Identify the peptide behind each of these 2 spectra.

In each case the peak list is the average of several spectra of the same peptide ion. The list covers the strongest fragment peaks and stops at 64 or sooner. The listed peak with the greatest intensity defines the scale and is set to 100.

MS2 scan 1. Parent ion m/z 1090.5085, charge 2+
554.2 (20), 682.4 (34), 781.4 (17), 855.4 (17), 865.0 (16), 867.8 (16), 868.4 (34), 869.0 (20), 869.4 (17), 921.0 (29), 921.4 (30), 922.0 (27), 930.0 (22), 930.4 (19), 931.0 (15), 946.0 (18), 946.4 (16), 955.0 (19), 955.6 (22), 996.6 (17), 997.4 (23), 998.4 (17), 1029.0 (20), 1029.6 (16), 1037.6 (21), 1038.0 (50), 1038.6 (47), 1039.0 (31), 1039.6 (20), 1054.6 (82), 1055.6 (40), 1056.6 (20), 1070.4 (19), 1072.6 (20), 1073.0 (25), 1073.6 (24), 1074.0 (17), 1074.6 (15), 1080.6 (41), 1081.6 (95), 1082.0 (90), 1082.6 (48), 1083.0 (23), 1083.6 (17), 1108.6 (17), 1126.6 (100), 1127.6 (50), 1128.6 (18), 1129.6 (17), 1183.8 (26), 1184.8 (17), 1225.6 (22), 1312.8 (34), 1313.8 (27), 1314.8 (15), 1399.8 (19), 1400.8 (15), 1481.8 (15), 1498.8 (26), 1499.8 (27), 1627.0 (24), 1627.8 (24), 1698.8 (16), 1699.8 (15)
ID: AVTPLNLDMVEESVQTMDTS
Probability: 90%
Bonds covered: 8 of 19
Fragment matches: 554.2 y5; 682.4 y6 +Q; 781.4 y7 +V; 868.4 y8 +S; 997.4 y9 +E; 1126.6 y10 +E; 1225.6 y11 +V; 1698.8 y15; 955.6 b9; 1054.6 b10 +V; 1183.8 b11 +E; 1312.8 b12 +E; 1399.8 b13 +S; 1498.8 b14 +V; 1627.0 b15 +Q; 1108.6 y10-H2O; 1037.6 b10-NH3; 1481.8 b14-NH3; 1081.6 p-H2O^2+; 998.4 y9 M+1; 1055.6 b10 M+1; 1127.6 y10 M+1; 1184.8 b11 M+1; 1313.8 b12 M+1; 1400.8 b13 M+1; 1499.8 b14 M+1; 1627.8 b15 M+1; 1699.8 y15 M+1

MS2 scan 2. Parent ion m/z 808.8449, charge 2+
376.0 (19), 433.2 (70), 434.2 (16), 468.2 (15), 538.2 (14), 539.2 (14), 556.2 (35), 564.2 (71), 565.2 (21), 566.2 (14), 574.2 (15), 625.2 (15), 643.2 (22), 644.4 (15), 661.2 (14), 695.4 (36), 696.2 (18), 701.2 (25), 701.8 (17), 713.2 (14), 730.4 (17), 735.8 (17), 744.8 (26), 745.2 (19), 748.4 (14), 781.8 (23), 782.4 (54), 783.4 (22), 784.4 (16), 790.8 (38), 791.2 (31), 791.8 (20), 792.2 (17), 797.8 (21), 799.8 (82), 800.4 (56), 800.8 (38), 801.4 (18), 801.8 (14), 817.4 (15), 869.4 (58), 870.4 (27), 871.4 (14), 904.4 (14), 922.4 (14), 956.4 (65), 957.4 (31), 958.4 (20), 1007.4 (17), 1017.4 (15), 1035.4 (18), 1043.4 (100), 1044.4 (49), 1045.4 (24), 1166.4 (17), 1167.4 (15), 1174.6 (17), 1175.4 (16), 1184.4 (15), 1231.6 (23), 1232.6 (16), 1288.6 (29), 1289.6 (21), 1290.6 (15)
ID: GASLGGMSSSSMMGGGSR
Probability: 99%
Bonds covered: 11 of 17
Fragment matches: 376.0 y4; 433.2 y5 +G; 564.2 y6 +M; 695.4 y7 +M; 782.4 y8 +S; 869.4 y9 +S; 956.4 y10 +S; 1043.4 y11 +S; 1174.6 y12 +M; 1231.6 y13 +G; 1288.6 y14 +G; 574.2 b7; 661.2 b8 +S; 748.4 b9 +S; 922.4 b11 +SS; 1184.4 b13 +MM; 556.2 b7-H2O; 643.2 b8-H2O; 730.4 b9-H2O; 817.4 b10-H2O; 904.4 b11-H2O; 1035.4 b12-H2O; 1166.4 b13-H2O; 799.8 p-H2O^2+; 434.2 y5 M+1; 565.2 y6 M+1; 783.4 y8 M+1; 870.4 y9 M+1; 957.4 y10 M+1; 1044.4 y11 M+1; 1167.4 b13-H2O M+1; 1232.6 y13 M+1; 1289.6 y14 M+1

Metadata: Species sampled: Danio rerio. The method of fragmentation was CID. Fragment tolerance: 0.5 m/z.